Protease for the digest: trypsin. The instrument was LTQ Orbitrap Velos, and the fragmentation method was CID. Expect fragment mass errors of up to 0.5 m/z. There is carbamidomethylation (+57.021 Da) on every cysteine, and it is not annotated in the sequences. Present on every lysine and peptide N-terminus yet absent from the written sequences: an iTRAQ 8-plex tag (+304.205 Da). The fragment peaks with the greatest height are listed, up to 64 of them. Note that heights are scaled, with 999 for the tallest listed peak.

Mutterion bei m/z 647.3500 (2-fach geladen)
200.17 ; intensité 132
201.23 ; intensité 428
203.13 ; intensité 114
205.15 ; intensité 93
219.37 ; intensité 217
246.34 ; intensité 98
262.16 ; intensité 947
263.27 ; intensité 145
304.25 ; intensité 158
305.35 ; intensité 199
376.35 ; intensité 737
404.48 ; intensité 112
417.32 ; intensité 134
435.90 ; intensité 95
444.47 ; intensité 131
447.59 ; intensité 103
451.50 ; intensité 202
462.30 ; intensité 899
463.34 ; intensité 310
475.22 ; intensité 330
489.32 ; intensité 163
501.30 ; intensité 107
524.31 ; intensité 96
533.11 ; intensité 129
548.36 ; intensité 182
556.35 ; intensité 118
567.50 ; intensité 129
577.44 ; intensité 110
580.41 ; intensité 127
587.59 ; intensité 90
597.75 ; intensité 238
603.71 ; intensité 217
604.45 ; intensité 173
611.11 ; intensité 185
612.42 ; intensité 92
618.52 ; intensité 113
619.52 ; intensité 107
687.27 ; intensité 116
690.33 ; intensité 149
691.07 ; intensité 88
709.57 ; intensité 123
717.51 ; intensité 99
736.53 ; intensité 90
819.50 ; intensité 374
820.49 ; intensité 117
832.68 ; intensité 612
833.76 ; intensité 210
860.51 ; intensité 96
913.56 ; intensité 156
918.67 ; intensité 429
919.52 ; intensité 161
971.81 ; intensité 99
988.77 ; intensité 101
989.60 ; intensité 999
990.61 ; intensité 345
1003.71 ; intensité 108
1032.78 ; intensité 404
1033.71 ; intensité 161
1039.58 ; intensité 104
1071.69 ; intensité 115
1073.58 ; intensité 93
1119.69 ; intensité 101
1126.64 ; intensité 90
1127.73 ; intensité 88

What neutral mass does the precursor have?
1292.685 Da, calculated as (m/z − 1.00728) × 2.

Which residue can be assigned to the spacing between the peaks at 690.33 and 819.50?
Spacing 129.17 -> glutamate (E), residue mass 129.04.

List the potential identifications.
AVELDAESR
How sure: 99%

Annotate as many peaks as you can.
262.16 = y2; 462.30 = y4; 376.35 = b1; 832.68 = b5; 918.67 = y8; 1032.78 = b7; 819.50 = y7; 475.22 = b2; 463.34 = y4 iso1; 833.76 = b5 iso1; 604.45 = b3; 919.52 = y8 iso1; 1033.71 = b7 iso1; 690.33 = y6; 820.49 = y7 iso1; 577.44 = y5; 1119.69 = b8; 717.51 = b4